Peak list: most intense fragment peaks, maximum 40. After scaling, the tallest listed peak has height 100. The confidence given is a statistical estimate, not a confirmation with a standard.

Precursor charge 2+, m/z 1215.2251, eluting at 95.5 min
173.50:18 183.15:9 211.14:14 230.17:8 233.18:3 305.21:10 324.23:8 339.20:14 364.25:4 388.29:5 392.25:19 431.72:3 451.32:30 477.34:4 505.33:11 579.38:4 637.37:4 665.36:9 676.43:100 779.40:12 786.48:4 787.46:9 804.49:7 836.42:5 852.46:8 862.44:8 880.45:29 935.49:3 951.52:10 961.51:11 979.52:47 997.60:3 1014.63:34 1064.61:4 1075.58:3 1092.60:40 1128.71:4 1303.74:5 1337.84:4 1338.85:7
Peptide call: (+304.21)-SLC(+57.02)NTVIPIIPLQPQK(+304.21) (very strong)
PTMs: a TMTpro tag on the N-terminus, carbamidomethylation on C3 and a TMTpro tag on K16
Monoisotopic mass: 2428.4373 Da
Cleavages seen: 12 of 15
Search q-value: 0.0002
Protein: E3 ubiquitin-protein ligase (Ubr1, D5MTG9)
Species: Rattus norvegicus
Labelled peaks: 451.32 (y1); 579.38 (y2); 676.43 (y3); 804.49 (y4); 1014.63 (y6); 1337.84 (y9); 392.25 (b1); 505.33 (b2); 665.36 (b3); 779.40 (b4); 880.45 (b5); 979.52 (b6); 1092.60 (b7); 786.48 (y4-H2O); 787.46 (y4-NH3); 997.60 (y6-NH3); 862.44 (b5-H2O); 961.51 (b6-H2O); 1075.58 (b7-NH3); 364.25 (a1); 477.34 (a2); 637.37 (a3); 852.46 (a5); 951.52 (a6); 1064.61 (a7); 183.15 (IP-CO internal); 211.14 (IP internal); 324.23 (IPI internal); 339.20 (PLQ internal); 305.21 (whole tag)

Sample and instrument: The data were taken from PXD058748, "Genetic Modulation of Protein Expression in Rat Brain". The sample analysed here came from Rattus norvegicus. Recorded for this sample: material: whole brain. Proteins were subjected to digestion with trypsin. Which instrument and fragmentation? Orbitrap Fusion and HCD.